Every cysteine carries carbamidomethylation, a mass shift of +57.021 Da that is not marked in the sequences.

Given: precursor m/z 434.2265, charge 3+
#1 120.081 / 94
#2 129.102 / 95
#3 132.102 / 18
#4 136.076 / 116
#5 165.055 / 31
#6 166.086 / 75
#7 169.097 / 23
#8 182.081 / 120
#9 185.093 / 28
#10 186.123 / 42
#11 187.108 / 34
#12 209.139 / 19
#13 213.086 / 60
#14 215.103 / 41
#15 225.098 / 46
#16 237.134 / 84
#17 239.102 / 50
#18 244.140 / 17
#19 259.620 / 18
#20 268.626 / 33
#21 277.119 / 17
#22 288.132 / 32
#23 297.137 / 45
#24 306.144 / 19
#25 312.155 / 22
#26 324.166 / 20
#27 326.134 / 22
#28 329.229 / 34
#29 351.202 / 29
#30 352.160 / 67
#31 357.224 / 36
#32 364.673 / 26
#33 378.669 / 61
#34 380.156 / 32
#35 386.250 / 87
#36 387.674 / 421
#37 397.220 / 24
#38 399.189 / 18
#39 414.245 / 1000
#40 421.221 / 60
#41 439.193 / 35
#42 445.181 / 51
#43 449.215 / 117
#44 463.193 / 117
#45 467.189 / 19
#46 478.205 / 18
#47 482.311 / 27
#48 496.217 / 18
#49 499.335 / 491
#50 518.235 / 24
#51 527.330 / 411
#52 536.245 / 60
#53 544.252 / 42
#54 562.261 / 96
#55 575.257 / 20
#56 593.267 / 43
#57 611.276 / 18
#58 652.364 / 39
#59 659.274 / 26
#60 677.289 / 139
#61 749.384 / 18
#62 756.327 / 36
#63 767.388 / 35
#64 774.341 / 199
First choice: RSIGLPDVHSGY - very high
Formula: C57H89N17O18
Precursor error: +0.4 ppm
Intensity explained: 82%
Bonds covered: 10 of 11
Organism: Homo sapiens
Neutral mass: 1299.658 Da
Specificity: one end was not made by the enzyme
Order not shown by the fragments: R1-S2
Annotated peaks:
- 136.076: immonium Y
- 182.081: y_1
- 185.093: PD-CO internal
- 187.108: DV-CO internal
- 209.139: VH-CO internal
- 213.086: PD internal
- 215.103: DV internal
- 225.098: HS internal
- 237.134: VH internal
- 239.102: y_2
- 244.140: b_2
- 312.155: PDV internal
- 324.166: VHS internal
- 326.134: y_3
- 329.229: a_3
- 352.160: DVH internal
- 357.224: b_3
- 378.669: y_7-H2O++
- 386.250: a_4
- 387.674: y_7++
- 397.220: b_4-NH3
- 414.245: b_4
- 439.193: DVHS internal
- 445.181: y_4-H2O
- 449.215: PDVH internal
- 463.193: y_4
- 499.335: a_5
- 527.330: b_5
- 536.245: PDVHS internal
- 544.252: y_5-H2O
- 562.261: y_5
- 593.267: PDVHSG internal
- 659.274: y_6-H2O
- 677.289: y_6
- 756.327: y_7-H2O
- 774.341: y_7

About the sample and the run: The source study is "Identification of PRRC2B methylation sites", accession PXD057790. Taxon: Homo sapiens. Experimental condition: strain: HEK 293T; extract: chymotrypsin digest. Cleaved with chymotrypsin. Peptides were fragmented with HCD and the spectra were recorded on Q Exactive.